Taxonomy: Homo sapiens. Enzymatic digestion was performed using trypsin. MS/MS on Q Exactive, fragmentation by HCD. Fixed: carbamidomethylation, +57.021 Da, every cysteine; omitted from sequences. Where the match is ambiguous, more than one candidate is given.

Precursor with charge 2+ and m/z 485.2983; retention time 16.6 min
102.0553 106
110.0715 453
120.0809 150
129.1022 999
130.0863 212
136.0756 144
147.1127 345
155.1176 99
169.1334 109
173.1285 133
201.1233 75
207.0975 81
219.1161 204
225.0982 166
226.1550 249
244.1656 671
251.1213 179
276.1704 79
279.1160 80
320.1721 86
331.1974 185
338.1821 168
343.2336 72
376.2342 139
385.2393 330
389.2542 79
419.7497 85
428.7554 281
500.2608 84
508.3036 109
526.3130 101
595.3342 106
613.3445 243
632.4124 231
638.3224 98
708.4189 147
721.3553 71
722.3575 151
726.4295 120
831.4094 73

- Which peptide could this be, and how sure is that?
  ISHFKIPK - 0.99

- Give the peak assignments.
  147.1127 [y1], 244.1656 [y2], 632.4124 [y5], 385.2393 [y6^2], 428.7554 [y7^2], 201.1233 [b2], 338.1821 [b3], 613.3445 [b5], 726.4295 [b6], 129.1022 [y1-H2O], 130.0863 [y1-NH3], 226.1550 [y2-H2O], 419.7497 [y7-H2O^2], 320.1721 [b3-H2O], 595.3342 [b5-H2O], 708.4189 [b6-H2O], 173.1285 [a2], 225.0982 [internal SH], 276.1704 [internal FK], 389.2542 [internal FKI], 500.2608 [internal SHFK], 526.3130 [internal HFKI], 110.0715 [imm H], 120.0809 [imm F]

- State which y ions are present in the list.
  y1, y2, y5, y6 and y7.

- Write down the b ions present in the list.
  b2, b3, b5 and b6.

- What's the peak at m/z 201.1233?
  m/z 201.1233, ion b2, the first 2 residues (IS), charge 1+.